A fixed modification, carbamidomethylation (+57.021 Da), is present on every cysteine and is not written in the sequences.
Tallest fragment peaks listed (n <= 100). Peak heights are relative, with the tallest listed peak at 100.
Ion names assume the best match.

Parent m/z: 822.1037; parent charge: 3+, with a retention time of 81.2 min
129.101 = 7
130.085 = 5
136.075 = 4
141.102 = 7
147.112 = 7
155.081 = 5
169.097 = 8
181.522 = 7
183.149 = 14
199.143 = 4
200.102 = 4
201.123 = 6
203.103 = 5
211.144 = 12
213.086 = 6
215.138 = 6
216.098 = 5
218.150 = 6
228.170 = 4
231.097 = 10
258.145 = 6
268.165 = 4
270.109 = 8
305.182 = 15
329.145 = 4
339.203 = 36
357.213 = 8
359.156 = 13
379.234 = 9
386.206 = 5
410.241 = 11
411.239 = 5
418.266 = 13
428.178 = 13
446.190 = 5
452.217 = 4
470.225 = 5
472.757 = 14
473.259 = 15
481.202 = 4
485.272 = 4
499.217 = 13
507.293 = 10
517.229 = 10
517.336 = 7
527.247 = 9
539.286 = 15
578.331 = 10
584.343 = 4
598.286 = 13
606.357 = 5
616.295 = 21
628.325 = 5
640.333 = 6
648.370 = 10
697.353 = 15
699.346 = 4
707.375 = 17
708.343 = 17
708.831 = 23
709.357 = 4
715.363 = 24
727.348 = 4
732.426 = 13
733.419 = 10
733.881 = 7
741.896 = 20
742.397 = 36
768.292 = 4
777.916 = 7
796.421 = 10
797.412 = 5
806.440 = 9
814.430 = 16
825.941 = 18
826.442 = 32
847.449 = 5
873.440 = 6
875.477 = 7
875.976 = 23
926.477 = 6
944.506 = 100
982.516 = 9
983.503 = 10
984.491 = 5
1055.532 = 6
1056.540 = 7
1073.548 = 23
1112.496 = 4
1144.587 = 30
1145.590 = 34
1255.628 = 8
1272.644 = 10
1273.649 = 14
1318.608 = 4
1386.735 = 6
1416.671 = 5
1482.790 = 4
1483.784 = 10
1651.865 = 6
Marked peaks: 129.10 [y1-H2O], 130.09 [y1-NH3], 141.10 [int(PA-CO)], 147.11 [y1], 169.10 [int(PA)], 183.15 [int(PL-CO)], 199.14 [int(VV)], 200.10 [int(QA)], 201.12 [y2-NH3], 203.10 [a2], 211.14 [int(PL)], 213.09 [b2-H2O], 216.10 [int(QS)], 218.15 [y2], 231.10 [b2], 258.15 [int(SAV)], 268.17 [int(VPA)], 305.18 [y3], 329.15 [int(QAQ[Deamidated])], 339.20 [int(PLQ)], 357.21 [int(SAVV)], 359.16 [b3], 379.23 [int(PAPL)], 386.21 [int(QSAV)], 410.24 [int(APLQ)], 418.27 [y4], 428.18 [b4-H2O], 446.19 [b4], 472.76 [y9++], 473.26 [y9++ isotope], 499.22 [b5-H2O], 507.29 [int(PAPLQ)], 517.23 [b5], 517.34 [y5], 527.25 [int(PDSQV)], 539.29 [int(PLQAQ[Deamidated])], 578.33 [int(PAPLQA)], 598.29 [b6-H2O], 616.30 [b6], 640.33 [int(PDSQVL)], 697.35 [b7-H2O], 715.36 [b7], 732.43 [y7], 741.90 [y14++], 742.40 [y14++ isotope], 796.42 [b8-H2O], 797.41 [b8-NH3], 814.43 [b8], 825.94 [y16++], 826.44 [y16++ isotope], 847.45 [y8], 875.48 [y17++], 944.51 [y9], 982.52 [b10], 1055.53 [y10-H2O], 1056.54 [y10-H2O isotope], 1073.55 [y10], 1144.59 [y11], 1145.59 [y11 isotope], 1255.63 [y12-NH3], 1272.64 [y12], 1273.65 [y12 isotope], 1482.79 [y14]
Peptide call: TEQSAVVVPAPLQAQ[Deamidated]PDSQVLSAK
Reliability: 99%
Modifications: deamidation on Q15
Elemental formula: C107H178N28O38
Calculated monoisotopic mass: 2463.2857 Da
Mass error: +1.5 ppm
Matched intensity: 76%
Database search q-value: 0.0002
Source protein: Uncharacterized protein (KIW84_064789, A0A9D4WFA7)
Position in protein: 102-125
Taxon: Pisum sativum
Precursor neutral mass: 2463.289 Da
Order not shown by the fragments: T1-E2, P9-A10, P11-L12, S18-Q19

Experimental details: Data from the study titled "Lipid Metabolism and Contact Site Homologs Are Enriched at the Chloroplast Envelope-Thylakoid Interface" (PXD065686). Sample species: Lathyrus oleraceus. The proteins underwent trypsin digestion. The spectra were recorded on Orbitrap Eclipse.